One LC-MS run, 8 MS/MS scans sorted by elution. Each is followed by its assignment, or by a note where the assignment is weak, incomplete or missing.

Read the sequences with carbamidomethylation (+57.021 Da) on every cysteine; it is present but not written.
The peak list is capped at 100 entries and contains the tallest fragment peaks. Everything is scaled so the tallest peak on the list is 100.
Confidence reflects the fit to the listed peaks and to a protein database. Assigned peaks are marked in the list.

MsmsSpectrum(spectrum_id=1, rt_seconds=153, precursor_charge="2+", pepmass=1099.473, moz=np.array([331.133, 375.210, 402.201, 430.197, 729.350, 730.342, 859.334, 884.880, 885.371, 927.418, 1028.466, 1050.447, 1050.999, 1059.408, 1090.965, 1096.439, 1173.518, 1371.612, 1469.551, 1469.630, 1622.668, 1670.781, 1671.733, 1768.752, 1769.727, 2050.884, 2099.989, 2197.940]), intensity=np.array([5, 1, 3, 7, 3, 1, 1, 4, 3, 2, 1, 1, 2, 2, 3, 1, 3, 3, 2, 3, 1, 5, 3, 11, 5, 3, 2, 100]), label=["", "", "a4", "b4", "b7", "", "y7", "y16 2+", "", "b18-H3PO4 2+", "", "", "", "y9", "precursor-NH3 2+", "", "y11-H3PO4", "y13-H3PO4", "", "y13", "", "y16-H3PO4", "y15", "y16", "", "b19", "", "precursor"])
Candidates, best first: {"SENVPTTPTPDAESETS(+79.97)KVE": "uncertain", "SENVPTTPTPDAES(+79.97)ETSKVE": "outside chance", "SENVPTTPTPDAESET(+79.97)SKVE": "outside chance"}

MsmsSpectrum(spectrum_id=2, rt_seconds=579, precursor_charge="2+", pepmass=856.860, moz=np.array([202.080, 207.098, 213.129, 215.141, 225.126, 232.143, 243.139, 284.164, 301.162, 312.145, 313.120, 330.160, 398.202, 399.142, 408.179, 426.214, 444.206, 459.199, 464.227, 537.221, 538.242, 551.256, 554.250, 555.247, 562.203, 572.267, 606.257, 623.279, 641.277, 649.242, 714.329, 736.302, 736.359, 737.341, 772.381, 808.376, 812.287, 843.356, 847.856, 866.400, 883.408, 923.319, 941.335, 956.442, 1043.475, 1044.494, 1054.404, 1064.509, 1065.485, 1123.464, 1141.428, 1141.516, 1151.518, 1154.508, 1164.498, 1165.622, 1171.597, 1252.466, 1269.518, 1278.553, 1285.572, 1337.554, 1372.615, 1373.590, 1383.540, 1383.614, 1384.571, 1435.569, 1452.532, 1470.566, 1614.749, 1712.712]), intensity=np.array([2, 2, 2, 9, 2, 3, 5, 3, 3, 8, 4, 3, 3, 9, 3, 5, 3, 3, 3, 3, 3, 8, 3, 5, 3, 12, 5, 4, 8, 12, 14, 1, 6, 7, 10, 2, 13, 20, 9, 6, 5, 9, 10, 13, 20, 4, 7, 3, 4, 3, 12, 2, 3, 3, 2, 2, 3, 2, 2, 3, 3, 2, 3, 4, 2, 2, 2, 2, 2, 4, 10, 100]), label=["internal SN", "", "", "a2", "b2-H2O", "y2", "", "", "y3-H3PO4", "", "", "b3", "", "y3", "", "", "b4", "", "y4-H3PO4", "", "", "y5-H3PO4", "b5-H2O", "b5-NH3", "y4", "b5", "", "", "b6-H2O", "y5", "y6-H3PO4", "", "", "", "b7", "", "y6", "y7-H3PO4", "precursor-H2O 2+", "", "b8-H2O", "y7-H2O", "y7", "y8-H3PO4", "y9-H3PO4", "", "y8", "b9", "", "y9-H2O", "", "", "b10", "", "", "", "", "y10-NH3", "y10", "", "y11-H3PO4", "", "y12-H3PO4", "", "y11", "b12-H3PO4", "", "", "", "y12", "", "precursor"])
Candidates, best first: {"ELSNQSIEYSYS(+79.97)GR": "secure"}
Modifications: phosphorylation on S12
Calculated monoisotopic mass: 1711.7091 Da
Matched intensity: 72%
Cleavages seen: 11 of 13
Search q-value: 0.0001
Order not shown by the fragments: E1-L2, G13-R14

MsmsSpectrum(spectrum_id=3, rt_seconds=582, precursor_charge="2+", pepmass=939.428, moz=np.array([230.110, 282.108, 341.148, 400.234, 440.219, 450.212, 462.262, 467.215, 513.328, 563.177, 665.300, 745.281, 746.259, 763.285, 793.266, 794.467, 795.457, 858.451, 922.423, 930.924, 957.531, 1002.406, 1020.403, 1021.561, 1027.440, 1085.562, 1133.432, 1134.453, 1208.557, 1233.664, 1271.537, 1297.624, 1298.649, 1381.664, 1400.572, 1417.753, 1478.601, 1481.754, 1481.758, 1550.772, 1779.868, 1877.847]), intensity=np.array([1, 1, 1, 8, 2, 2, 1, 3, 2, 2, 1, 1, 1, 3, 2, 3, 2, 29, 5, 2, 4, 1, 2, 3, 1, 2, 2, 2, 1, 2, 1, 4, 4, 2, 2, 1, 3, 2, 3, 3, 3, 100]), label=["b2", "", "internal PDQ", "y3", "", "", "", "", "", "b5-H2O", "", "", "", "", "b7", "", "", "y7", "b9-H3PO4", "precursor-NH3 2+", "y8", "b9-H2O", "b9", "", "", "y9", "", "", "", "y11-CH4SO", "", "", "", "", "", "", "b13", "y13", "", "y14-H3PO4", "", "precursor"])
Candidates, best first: {"TQS(+79.97)PSPDQVPTM(+15.99)IPQR": "probable"}
Modifications: phosphorylation on S3 and oxidation on M12
Calculated monoisotopic mass: 1876.8390 Da
Matched intensity: 77%
Cleavages seen: 6 of 15
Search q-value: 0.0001
Order not shown by the fragments: T1-Q2, P4-D7, P10-I13, P14-R16

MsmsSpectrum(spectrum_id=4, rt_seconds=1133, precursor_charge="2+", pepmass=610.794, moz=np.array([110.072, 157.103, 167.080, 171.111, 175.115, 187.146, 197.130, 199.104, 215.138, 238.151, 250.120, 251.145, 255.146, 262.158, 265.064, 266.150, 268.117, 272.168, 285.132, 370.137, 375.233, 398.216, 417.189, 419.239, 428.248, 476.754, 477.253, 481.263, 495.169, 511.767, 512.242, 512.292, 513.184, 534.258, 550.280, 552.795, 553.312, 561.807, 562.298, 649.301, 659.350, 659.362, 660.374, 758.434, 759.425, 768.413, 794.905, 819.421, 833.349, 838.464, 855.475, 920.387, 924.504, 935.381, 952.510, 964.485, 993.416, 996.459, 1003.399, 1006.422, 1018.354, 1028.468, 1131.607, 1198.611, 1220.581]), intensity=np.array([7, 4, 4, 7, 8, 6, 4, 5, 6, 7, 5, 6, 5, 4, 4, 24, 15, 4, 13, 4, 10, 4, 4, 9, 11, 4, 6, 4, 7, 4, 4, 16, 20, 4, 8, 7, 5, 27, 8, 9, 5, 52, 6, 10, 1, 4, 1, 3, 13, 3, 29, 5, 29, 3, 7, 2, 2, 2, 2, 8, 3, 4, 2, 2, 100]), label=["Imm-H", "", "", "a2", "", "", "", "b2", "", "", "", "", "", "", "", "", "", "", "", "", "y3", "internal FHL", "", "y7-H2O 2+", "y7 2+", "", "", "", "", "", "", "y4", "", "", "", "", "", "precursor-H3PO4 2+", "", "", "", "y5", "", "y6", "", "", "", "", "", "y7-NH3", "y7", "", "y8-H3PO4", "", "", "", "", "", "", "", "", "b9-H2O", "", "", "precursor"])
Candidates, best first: {"TPS(+79.97)PVFHLSR": "probable"}
Modifications: phosphorylation on S3
Calculated monoisotopic mass: 1219.5751 Da
Matched intensity: 53%
Cleavages seen: 6 of 9
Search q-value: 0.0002
Order not shown by the fragments: T1-P2, L8-R10

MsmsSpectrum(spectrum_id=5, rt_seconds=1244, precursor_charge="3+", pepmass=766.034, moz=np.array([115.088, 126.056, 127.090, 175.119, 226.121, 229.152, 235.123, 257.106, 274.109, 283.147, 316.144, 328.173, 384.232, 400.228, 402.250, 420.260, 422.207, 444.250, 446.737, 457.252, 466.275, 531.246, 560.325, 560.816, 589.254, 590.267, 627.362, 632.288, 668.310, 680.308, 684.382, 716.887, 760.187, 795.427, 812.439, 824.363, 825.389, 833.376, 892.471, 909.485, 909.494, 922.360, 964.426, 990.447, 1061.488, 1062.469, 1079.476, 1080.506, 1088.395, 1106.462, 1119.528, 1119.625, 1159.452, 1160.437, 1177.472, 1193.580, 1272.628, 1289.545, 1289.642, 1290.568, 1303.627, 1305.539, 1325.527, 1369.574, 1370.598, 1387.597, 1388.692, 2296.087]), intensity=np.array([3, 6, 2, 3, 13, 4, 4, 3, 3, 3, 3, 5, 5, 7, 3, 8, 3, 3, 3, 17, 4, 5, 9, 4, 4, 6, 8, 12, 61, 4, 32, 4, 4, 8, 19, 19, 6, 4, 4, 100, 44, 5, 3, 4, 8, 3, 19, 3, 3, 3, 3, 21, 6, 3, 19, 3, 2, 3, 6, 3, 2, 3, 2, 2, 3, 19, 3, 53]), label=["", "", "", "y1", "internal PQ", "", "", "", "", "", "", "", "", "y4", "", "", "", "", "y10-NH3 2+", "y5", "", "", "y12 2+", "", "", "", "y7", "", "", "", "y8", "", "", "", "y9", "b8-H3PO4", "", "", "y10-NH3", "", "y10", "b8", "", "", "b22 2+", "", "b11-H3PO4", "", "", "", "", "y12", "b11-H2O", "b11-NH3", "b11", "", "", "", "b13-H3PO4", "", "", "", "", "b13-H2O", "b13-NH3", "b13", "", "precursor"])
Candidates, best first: {"FS(+79.97)PHTNSAPSAPLPQGGIGGPAR": "uncertain", "FSPHTNS(+79.97)APSAPLPQGGIGGPAR": "outside chance", "FSPHT(+79.97)NSAPSAPLPQGGIGGPAR": "outside chance"}

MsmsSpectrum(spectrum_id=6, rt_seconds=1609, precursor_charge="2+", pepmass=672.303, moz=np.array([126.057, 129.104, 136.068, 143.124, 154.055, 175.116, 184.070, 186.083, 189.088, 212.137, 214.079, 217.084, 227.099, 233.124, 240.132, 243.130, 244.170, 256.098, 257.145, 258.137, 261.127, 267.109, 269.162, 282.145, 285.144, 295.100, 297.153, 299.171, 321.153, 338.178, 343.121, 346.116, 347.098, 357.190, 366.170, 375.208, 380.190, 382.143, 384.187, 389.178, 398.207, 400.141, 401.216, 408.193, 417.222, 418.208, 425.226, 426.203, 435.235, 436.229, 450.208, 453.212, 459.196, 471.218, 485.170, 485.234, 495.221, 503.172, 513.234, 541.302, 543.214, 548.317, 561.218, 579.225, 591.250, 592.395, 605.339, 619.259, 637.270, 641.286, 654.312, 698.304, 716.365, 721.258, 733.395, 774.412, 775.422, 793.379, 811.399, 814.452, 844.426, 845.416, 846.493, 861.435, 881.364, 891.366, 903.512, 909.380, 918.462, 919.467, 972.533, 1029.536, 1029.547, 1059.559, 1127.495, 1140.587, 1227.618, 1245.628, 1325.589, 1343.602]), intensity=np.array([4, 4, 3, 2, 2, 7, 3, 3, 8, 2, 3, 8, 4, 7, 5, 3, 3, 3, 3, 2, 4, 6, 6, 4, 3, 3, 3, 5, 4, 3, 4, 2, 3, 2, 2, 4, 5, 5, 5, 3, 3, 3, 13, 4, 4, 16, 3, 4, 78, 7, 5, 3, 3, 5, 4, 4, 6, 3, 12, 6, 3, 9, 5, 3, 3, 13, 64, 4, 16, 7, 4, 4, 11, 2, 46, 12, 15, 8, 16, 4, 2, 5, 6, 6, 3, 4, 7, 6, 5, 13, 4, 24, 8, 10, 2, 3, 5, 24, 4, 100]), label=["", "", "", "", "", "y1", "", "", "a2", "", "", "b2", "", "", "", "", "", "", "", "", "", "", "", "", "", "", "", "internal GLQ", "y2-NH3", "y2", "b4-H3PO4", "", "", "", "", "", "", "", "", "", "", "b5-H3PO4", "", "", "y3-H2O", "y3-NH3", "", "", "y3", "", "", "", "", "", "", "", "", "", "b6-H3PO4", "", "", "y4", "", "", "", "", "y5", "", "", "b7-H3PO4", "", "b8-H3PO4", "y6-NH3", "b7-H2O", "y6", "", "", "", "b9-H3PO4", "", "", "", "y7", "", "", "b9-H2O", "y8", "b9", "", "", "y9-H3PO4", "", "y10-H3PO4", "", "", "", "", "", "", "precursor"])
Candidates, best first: {"SEGS(+79.97)GLQGLPYR": "secure"}
Modifications: phosphorylation on S4
Calculated monoisotopic mass: 1342.5918 Da
Matched intensity: 54%
Cleavages seen: 9 of 11
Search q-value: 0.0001
Order not shown by the fragments: S1-E2, G3-S4

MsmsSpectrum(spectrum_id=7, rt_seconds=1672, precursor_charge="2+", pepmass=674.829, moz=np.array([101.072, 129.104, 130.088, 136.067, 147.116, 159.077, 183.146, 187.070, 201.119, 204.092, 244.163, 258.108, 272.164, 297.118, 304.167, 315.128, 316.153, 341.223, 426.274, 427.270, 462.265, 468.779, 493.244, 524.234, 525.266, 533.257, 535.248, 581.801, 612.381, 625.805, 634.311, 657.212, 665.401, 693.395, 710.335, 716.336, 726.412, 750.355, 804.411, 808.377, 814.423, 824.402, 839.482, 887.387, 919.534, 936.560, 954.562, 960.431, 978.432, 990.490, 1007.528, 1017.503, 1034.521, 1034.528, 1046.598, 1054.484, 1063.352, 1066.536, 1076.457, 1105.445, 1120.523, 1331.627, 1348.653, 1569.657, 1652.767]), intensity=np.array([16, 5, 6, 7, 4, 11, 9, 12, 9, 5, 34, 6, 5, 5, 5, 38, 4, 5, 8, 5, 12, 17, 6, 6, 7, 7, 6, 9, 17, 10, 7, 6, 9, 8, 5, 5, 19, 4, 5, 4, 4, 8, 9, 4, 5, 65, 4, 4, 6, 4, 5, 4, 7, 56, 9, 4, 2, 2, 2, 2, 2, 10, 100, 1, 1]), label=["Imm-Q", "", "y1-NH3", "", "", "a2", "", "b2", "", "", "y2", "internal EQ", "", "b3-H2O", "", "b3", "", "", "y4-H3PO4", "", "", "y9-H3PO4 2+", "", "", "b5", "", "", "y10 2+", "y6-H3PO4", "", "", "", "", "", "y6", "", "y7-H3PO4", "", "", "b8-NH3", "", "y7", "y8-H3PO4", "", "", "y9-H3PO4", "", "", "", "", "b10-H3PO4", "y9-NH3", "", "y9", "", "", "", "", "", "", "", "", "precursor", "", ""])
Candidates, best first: {"GEQPLNSVS(+79.97)LPK": "probable", "GEQPLNS(+79.97)VSLPK": "outside chance"}
Modifications: phosphorylation on S9
Calculated monoisotopic mass: 1347.6435 Da
Matched intensity: 67%
Cleavages seen: 5 of 11
Order not shown by the fragments: G1-E2, P4-L5, S7-L10, P11-K12

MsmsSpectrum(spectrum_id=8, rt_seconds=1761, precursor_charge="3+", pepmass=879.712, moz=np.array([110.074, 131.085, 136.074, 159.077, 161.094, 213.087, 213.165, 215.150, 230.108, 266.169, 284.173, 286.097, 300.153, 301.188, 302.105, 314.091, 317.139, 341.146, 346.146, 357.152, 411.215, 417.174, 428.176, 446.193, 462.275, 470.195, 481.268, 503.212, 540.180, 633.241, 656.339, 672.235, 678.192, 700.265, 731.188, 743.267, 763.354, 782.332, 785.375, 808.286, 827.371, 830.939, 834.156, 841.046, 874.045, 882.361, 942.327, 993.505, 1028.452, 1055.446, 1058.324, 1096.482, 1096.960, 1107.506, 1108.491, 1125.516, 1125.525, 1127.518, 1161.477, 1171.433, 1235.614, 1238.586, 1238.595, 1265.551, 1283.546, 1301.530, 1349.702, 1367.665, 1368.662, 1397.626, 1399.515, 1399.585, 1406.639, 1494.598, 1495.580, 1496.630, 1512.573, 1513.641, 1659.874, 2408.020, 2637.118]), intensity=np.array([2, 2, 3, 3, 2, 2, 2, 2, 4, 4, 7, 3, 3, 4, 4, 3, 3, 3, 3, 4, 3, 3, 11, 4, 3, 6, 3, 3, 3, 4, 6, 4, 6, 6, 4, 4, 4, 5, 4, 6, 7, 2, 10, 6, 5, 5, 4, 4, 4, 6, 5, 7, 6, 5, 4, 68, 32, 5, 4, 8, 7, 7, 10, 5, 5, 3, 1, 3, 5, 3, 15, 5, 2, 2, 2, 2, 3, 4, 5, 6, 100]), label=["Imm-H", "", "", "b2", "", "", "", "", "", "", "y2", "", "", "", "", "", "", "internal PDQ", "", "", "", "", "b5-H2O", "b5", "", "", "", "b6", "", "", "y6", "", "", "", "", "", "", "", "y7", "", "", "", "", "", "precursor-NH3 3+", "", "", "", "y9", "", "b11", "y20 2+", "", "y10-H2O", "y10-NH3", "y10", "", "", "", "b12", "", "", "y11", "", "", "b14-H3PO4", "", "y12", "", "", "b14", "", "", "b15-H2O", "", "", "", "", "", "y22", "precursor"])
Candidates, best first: {"SAASEGSS(+79.97)DGELVEIPDQESDAVHK": "uncertain", "SAASEGS(+79.97)SDGELVEIPDQESDAVHK": "uncertain"}

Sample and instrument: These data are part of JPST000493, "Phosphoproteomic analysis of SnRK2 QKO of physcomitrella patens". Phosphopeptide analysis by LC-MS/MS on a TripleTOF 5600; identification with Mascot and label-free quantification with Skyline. Experimental condition: organism: Physcomitrella patens. Enzyme: trypsin. Spectrometer: TripleTOF 5600.